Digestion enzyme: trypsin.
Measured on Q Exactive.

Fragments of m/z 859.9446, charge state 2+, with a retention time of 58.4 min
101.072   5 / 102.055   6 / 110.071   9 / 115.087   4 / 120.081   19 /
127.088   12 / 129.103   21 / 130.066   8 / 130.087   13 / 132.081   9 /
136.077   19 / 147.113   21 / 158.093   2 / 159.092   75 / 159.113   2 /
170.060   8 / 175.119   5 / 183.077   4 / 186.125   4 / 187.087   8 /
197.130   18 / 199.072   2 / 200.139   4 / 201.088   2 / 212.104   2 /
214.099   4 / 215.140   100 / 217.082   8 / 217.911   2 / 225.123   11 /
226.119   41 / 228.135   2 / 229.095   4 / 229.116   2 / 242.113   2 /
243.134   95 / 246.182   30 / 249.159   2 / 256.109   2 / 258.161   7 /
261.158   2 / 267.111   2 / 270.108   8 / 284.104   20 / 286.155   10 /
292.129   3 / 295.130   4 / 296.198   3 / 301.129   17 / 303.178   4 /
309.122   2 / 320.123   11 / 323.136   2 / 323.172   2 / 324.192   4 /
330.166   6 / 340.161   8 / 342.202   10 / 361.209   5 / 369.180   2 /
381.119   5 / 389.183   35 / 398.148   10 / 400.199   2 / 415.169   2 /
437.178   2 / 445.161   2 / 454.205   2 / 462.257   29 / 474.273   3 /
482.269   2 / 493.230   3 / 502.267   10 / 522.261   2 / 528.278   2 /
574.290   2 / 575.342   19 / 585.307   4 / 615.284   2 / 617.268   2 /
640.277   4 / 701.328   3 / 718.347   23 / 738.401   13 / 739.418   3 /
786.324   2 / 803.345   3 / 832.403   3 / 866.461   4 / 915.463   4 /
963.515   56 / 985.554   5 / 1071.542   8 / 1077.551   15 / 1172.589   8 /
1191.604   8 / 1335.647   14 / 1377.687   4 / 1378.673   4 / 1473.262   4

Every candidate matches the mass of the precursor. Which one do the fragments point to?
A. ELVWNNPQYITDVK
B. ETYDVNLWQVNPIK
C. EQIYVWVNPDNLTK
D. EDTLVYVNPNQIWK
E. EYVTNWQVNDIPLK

Option A. Matching the b and y ions to the spectrum gives 15 for A, 1 for B, 1 for C, 1 for D and 2 for E.

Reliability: 99%
Identified fragments: {"215.140": "a2", "243.134": "b2", "159.092": "imm. W", "963.515": "y8", "226.119": "internal-PQ", "389.183": "internal-PQY", "246.182": "y2", "462.257": "y4", "718.347": "internal-PQYITD", "147.113": "y1", "129.103": "y1-H2O", "575.342": "y5", "136.077": "imm. Y", "301.129": "internal-WN", "1077.551": "y9", "130.087": "y1-NH3", "738.401": "y6", "225.123": "b2-H2O", "286.155": "internal-VW", "342.202": "b3", "502.267": "internal-PQYI", "1191.604": "y10", "340.161": "internal-NPQ", "217.082": "internal-TD", "258.161": "internal-VW-CO", "102.055": "a1", "330.166": "internal-ITD", "101.072": "imm. Q", "361.209": "y3", "1377.687": "y11", "866.461": "y7", "324.192": "b3-H2O", "229.095": "internal-NN", "493.230": "internal-YITD", "292.129": "internal-QY", "454.205": "internal-NNPQ", "400.199": "internal-VWN", "482.269": "y8^2", "199.072": "internal-TD-H2O", "528.278": "b4", "212.104": "internal-NP"}